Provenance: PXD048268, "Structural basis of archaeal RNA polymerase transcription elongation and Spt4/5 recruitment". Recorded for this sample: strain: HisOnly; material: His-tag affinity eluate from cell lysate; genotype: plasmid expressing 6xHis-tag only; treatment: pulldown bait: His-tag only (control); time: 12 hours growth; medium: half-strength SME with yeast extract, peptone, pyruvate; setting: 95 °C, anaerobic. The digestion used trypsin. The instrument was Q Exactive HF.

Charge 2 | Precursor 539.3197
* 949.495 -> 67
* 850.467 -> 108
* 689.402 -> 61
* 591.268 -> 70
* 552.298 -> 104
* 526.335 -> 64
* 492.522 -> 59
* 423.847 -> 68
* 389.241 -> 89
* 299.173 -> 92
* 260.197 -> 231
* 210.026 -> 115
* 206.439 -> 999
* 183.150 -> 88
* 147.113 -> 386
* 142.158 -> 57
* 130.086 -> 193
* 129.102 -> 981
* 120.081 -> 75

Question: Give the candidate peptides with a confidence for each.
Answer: KVNAIYEIK, 0.99

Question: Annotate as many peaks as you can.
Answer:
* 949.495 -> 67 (none)
* 850.467 -> 108 (y_7)
* 689.402 -> 61 (b_6)
* 591.268 -> 70 (none)
* 552.298 -> 104 (y_4)
* 526.335 -> 64 (b_5)
* 492.522 -> 59 (none)
* 423.847 -> 68 (none)
* 389.241 -> 89 (y_3)
* 299.173 -> 92 (internal-NAI)
* 260.197 -> 231 (y_2)
* 210.026 -> 115 (none)
* 206.439 -> 999 (none)
* 183.150 -> 88 (none)
* 147.113 -> 386 (y_1)
* 142.158 -> 57 (none)
* 130.086 -> 193 (y_1-NH3)
* 129.102 -> 981 (y_1-H2O)
* 120.081 -> 75 (none)